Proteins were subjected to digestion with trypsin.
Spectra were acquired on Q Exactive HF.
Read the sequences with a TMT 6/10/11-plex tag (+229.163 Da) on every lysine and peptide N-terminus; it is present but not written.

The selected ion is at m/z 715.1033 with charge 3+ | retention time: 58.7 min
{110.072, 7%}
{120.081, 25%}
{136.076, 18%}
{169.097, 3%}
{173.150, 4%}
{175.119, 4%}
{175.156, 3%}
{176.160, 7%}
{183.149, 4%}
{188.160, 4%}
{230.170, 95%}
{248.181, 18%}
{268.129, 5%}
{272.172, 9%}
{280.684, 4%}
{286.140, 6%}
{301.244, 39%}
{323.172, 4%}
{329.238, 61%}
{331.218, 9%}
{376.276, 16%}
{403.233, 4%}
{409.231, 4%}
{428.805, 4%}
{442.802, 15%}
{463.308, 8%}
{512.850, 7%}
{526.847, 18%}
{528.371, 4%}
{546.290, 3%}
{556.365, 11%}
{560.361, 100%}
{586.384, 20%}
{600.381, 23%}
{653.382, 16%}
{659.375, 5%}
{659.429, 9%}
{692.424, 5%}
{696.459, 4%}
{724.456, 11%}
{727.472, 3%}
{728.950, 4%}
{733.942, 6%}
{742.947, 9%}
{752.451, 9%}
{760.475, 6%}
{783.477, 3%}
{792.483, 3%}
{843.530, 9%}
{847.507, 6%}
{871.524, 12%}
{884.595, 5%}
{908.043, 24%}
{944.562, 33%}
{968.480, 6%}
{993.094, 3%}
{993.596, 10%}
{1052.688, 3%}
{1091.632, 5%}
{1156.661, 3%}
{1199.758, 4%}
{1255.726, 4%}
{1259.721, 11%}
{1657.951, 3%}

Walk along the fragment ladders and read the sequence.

Precursor record: m/z 715.1033 | charge 3+ | neutral mass 2142.288 Da.

y ladder from the C-terminus, baseline water + proton = 19.018:
y1 376.276: +357.258 = K(+229.16)
y2 463.308: +87.032 = S
y3 560.361: +97.053 = P
y4 659.429: +99.068 = V
y5 760.475: +101.046 = T
y6 847.507: +87.032 = S
y7 944.562: +97.055 = P
y8 1091.632: +147.070 = F
y10 1259.721: +168.089 = a gap, perhaps A + P
From the final y ion to the whole peptide (MH+): 883.57 = a gap (residues unknown)

b ladder as read from the N-terminus, with a proton (1.007) as the base:
b1 329.238: +328.231 = V with the terminal +229.16
b ion 884.595: +555.357 = a gap (residues unknown)
b ion 1052.688: +168.093 = a gap, perhaps A + P
b ion 1199.758: +147.070 = F

Together the steps give V(555.357 Da)(168.093 Da)FPSTVPSK, with each open stretch written as its mass.

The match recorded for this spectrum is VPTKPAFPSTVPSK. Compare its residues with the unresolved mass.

555.357: PTK(+229.16), 555.358 by calculation
168.093: PA, 168.090 by calculation
Whole peptide: calculated 2142.302 Da, measured 2142.288.

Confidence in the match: near certain, 99%
Annotation: imm F (120.081), internal PA (169.097), intact tag (230.170), internal PST-H2O (268.129), y(3)-NH3^2 (272.172), y(3)^2 (280.684), internal PST (286.140), a(1) (301.244), b(1) (329.238), y(1) (376.276), b(4)^2 (442.802), y(2) (463.308), b(6)^2 (526.847), internal PTK (556.365), y(3) (560.361), b(7)^2 (600.381), y(4) (659.429), b(9)^2 (692.424), internal PTKPA (724.456), b(10)-H2O^2 (733.942), b(10)^2 (742.947), y(5) (760.475), b(11)-H2O^2 (783.477), b(11)^2 (792.483), y(6) (847.507), internal PTKPAF (871.524), b(4) (884.595), y(13)^2 (908.043), y(7) (944.562), b(6) (1052.688), y(8) (1091.632), b(7) (1199.758), y(10) (1259.721)